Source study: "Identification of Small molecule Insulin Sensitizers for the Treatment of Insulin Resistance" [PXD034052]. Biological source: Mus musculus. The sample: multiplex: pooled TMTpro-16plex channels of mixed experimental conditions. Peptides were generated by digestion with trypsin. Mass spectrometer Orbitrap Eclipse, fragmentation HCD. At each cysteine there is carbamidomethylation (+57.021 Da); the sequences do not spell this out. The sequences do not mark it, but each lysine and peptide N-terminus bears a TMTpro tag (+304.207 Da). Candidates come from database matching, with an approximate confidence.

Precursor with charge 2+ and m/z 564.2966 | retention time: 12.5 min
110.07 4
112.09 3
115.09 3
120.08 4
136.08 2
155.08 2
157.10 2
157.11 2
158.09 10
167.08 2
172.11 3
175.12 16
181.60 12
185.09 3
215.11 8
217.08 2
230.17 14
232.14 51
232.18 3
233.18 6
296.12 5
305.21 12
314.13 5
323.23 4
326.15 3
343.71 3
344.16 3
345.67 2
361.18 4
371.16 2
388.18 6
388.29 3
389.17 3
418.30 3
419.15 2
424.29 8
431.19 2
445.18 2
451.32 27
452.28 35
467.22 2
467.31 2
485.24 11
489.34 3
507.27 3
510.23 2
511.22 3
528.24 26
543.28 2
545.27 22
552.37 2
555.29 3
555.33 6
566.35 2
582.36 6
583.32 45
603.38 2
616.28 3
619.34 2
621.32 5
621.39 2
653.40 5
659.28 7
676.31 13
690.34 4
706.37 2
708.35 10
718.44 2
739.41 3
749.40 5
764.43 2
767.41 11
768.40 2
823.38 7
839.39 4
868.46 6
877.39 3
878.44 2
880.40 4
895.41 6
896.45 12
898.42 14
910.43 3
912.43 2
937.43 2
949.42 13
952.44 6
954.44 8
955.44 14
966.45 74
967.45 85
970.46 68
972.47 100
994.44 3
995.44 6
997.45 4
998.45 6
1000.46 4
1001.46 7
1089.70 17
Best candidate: FMPSEGR - probable
Calculated monoisotopic mass: 1126.5766 Da
Bond coverage: 5 of 6
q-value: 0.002
Residues whose order the peaks leave open: P3-S4
Fragment matches: 232.14 is y2+, 583.32 is b2+, 452.28 is b1+, 528.24 is y5-NH3+, 545.27 is y5+, 175.12 is y1+, 676.31 is y6+, 896.45 is b5+, 305.21 is intact tag, 767.41 is b4+, 158.09 is y1-NH3+, 215.11 is y2-NH3+, 424.29 is a1+, 659.28 is y6-NH3+, 555.33 is a2+, 868.46 is a5+, 314.13 is int(PSE), 296.12 is int(PSE-H2O), 749.40 is b4-H2O+, 120.08 is imm. F, 361.18 is y3+, 739.41 is a4+, 555.29 is precursor-H2O++, 344.16 is y3-NH3+, 112.09 is imm. R-NH3, 371.16 is int(PSEG), 431.19 is y4-NH3+, 157.11 is y1-H2O+, 878.44 is b5-H2O+, 445.18 is int(MPSE)